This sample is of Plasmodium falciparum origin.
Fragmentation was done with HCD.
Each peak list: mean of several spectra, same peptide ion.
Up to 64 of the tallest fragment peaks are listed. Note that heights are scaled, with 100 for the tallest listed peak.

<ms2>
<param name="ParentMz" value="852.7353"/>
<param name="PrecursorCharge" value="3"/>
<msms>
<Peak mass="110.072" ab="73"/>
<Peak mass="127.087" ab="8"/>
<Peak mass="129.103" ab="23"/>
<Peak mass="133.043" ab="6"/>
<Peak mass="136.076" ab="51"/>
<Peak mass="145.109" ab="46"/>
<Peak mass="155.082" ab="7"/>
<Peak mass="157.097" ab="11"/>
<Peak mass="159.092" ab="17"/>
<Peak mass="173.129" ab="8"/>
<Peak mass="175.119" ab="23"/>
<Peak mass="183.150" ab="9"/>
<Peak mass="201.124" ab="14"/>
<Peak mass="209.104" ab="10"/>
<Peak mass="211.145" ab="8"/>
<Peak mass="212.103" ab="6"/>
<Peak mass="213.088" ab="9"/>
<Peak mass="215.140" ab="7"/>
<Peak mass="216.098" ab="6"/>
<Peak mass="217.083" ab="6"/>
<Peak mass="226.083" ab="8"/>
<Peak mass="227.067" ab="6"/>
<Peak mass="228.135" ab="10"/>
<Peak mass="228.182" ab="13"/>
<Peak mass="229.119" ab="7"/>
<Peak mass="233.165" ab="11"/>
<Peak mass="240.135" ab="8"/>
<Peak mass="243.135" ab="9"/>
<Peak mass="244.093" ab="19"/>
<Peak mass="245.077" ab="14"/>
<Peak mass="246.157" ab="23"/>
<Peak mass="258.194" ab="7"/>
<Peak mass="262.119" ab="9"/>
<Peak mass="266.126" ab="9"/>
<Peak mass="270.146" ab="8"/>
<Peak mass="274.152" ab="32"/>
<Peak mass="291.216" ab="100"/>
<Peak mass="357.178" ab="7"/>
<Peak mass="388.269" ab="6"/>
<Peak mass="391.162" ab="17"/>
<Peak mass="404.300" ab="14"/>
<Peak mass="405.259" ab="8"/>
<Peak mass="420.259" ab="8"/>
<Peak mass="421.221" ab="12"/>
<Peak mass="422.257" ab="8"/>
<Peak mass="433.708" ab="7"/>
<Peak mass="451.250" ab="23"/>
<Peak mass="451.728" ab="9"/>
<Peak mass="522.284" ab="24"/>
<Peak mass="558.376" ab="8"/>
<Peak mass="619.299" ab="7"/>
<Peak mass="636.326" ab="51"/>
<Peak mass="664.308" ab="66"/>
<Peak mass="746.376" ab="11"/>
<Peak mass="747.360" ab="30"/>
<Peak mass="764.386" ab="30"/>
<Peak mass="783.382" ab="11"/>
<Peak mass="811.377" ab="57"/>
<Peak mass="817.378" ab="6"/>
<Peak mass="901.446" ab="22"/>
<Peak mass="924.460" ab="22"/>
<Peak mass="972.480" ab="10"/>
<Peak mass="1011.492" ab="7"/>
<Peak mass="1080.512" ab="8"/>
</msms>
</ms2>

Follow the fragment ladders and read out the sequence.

Precursor record: m/z 852.7353 | charge 3+ | neutral mass 2555.184 Da.

y ions read from the C-terminal end; the starting point is water plus a proton (19.018):
y1 291.216: +272.198 = K(+144.10)
y? 451.250: +160.034 = possibly C + G
y? 522.284: +71.034 = A
y? 636.326: +114.042 = N
y? 764.386: +128.060 = Q
y? 901.446: +137.060 = H
y? 972.480: +71.034 = A
Gap between the last y ion and the whole peptide (MH+): 1583.71 = a gap, left open

b ladder, read from the N-terminal end, beginning with a proton (1.007):
b1 274.152: +273.145 = E with the terminal +144.10
b2 421.221: +147.069 = F
b4 664.308: +243.087 = possibly D + Q, or E + N, or G + W
b5 811.377: +147.069 = F
b6 924.460: +113.083 = L/I
b7 1011.492: +87.032 = S

From b 1011.492, y 972.480 and the neutral mass: 573.23 = a gap, left open

What the steps support is [iTRAQ4plex]-EF[gap 243.087]FLS[gap 573.23]AHQNA[gap 160.034]K[iTRAQ4plex]; they leave the rest open. L = Leu or Ile.

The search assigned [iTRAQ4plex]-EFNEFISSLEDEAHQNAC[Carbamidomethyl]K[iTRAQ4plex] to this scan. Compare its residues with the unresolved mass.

Gap 243.087 -> NE (243.086)
Gap 573.23 -> SLEDE (573.228)
Gap 160.034 -> C[Carbamidomethyl] (160.031)
Its calculated mass is 2555.184 Da, and the precursor gives 2555.184.

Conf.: very strong
Annotation: 110.072 (H immonium), 133.043 (C(cam) immonium), 145.109 (whole tag), 173.129 (internal IS-CO), 201.124 (internal IS), 209.104 (internal AH), 215.140 (internal LE-CO), 216.098 (internal NE-CO), 217.083 (internal ED-CO), 226.083 (internal NE-H2O), 227.067 (internal ED-H2O), 243.135 (internal LE), 244.093 (internal NE), 245.077 (internal ED), 246.157 (a1), 262.119 (internal FN), 266.126 (internal HQ), 274.152 (b1), 291.216 (y1), 391.162 (internal FNE), 421.221 (b2), 451.250 (y2), 522.284 (y3), 619.299 (y4-NH3), 636.326 (y4), 664.308 (b4), 747.360 (y5-NH3), 764.386 (y5), 783.382 (a5), 811.377 (b5), 901.446 (y6), 924.460 (b6), 972.480 (y7), 1011.492 (b7), 1080.512 (b8-H2O)